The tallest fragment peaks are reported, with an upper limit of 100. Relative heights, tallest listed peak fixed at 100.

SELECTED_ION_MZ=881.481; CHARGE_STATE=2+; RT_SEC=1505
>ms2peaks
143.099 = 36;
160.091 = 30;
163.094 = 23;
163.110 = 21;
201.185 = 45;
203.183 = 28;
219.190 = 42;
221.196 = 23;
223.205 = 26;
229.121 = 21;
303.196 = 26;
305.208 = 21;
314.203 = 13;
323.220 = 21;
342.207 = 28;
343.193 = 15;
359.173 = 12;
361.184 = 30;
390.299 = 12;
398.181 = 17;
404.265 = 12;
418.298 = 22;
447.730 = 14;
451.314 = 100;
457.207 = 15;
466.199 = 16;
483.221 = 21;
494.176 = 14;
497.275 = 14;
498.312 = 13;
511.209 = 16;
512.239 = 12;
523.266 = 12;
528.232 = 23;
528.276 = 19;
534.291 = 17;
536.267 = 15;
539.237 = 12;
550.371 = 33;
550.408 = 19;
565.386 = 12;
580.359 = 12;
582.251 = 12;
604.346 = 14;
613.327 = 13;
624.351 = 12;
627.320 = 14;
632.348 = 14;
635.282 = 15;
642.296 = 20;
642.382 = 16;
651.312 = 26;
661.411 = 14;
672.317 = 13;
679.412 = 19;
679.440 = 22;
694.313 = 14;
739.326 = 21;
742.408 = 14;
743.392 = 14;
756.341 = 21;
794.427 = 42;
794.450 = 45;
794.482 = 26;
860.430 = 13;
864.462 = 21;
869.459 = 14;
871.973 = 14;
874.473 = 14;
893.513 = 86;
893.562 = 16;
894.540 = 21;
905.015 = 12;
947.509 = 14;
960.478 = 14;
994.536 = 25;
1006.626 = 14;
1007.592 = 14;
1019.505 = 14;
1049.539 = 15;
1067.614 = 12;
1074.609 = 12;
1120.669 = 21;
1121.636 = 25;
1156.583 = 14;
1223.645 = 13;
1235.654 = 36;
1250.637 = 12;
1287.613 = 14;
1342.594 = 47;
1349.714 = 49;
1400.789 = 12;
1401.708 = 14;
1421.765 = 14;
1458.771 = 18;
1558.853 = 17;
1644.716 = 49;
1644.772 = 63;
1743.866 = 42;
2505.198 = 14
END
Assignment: IDIANDNLVDEVK(+304.21)
ID confidence: 99%
Modifications: an iTRAQ 8-plex tag on K13
Cleavages seen: 10 of 12
Observed mass: 1760.947 Da
Residues the ladder does not order: I1-D2, E11-V12
Fragment assignments: y_1 +K(+304.21) (451.314) | y_3 +EV (679.440) | y_4 +D (794.450) | y_5 +V (893.513) | y_6 +L (1006.626) | y_7 +N (1120.669) | y_8 +D (1235.654) | y_9 +N (1349.714) | b_2 +ID (229.121) | b_3 +I (342.207) | b_6 +AND (642.296) | b_7 +N (756.341) | y_3-H2O (661.411) | b_7-NH3 (739.326) | a_3 (314.203)

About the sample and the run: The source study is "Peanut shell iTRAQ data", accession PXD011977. The material is from Arachis hypogaea. Protease: trypsin. Acquisition instrument: TripleTOF 5600.